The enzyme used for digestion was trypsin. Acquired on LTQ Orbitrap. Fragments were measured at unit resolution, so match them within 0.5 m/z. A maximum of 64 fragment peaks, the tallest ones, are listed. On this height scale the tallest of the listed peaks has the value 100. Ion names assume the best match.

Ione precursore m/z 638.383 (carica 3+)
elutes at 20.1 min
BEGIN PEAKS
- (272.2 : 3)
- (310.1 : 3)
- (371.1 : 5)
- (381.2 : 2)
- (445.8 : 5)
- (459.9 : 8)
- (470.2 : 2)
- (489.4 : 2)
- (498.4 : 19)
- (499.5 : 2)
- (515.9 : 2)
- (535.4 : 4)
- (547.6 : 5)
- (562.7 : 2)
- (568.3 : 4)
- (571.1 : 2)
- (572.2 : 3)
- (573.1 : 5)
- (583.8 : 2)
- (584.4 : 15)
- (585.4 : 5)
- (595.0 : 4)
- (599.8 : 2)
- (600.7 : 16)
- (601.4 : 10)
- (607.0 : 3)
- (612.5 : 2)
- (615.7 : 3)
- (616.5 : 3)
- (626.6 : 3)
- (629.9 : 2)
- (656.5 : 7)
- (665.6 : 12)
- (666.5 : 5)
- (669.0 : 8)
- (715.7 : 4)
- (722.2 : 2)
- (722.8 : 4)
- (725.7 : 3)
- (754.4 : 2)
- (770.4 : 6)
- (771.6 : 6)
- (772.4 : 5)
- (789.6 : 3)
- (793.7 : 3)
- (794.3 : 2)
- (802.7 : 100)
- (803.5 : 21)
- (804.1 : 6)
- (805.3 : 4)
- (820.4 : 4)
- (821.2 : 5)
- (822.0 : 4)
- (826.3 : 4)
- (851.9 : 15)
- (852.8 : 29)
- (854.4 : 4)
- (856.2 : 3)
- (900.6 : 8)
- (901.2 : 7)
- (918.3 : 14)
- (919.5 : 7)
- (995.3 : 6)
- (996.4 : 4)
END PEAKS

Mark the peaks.
y3 (371.1), y4 (470.2), y5 (584.4), y7 (770.4), y9 (995.3), y9^2 (498.4), y14^2 (802.7), y15^2 (851.9), y16^3 (600.7), b3 (310.1), b8 (918.3), b8^2 (459.9), b12^2 (665.6), y5 M+1 (585.4), b8 M+1 (919.5), y9 M+1 (996.4)

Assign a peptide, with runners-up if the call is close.
IPVPLREIPQSVNVVPR (99%)